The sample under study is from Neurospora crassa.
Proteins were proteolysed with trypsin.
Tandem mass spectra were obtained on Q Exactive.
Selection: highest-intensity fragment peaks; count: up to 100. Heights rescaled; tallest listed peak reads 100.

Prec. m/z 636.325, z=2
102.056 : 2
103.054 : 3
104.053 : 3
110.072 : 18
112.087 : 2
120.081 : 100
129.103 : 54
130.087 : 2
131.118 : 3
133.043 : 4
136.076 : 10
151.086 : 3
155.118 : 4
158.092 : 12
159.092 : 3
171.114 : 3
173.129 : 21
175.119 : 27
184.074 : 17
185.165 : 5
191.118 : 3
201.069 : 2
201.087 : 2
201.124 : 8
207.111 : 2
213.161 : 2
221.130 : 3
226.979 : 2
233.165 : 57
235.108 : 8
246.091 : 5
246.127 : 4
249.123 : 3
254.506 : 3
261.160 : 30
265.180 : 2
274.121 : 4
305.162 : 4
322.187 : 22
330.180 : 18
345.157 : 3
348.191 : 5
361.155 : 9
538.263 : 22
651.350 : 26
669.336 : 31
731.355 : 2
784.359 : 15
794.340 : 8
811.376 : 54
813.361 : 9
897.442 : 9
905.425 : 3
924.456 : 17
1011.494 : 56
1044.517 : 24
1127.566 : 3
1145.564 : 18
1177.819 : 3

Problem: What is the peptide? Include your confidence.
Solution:
1) LFSIC[+57.0215]LSEFR (99%)

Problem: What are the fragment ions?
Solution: 120.081 [immonium F] | 233.165 [a2] | 1011.494 [y8] | 811.376 [y6] | 261.160 [b2] | 175.119 [y1] | 651.350 [y5] | 322.187 [y2] | 538.263 [y4] | 173.129 [int. SI-CO] | 330.180 [b3-H2O] | 924.456 [y7] | 158.092 [y1-NH3] | 361.155 [int. SIC[+57.0215]] | 235.108 [int. FS] | 201.124 [int. SI] | 348.191 [b3] | 305.162 [y2-NH3] | 133.043 [immonium C(cam)] | 246.127 [int. IC[+57.0215]-CO] | 274.121 [int. IC[+57.0215]] | 102.056 [immonium E] | 112.087 [immonium R-NH3] | 207.111 [int. FS-CO]